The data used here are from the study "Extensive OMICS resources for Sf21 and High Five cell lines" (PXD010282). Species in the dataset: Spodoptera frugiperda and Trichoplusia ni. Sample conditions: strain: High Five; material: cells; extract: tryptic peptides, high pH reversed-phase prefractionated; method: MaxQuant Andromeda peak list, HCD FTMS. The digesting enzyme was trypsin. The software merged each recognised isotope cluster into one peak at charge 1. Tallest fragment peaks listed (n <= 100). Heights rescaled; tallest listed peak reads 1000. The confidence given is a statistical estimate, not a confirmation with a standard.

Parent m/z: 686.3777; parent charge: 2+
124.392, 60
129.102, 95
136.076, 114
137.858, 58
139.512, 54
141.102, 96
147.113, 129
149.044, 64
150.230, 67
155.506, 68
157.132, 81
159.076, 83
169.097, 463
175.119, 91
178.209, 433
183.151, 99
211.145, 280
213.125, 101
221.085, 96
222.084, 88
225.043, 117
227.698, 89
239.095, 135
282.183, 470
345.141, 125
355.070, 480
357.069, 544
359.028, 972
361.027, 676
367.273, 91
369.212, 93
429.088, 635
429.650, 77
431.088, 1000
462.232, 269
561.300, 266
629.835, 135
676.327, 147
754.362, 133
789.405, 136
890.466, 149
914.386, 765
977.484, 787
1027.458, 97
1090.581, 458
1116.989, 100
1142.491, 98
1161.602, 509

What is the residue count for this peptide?
Length: 13 residues.

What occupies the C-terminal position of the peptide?
K (lysine).

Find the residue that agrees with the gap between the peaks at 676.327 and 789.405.
Taking the difference yields 113.078, in agreement with leucine or isoleucine (L/I), residue mass 113.084.

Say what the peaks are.
y1	147.113
y4	462.232
y5	561.300
y6	676.327
y7	789.405
y8	890.466
y9	977.484
y10	1090.581
y11	1161.602
y12^2+	629.835
b2	211.145
b3	282.183
y1-H2O	129.102
a2	183.151
internal PALS	369.212

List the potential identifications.
LPALSTLDVSNNK (prob. 99%)

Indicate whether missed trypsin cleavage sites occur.
Zero.

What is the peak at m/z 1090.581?
The peak at m/z 1090.581 is assigned to y10, which represents the last 10 residues (LSTLDVSNNK), charge 1+.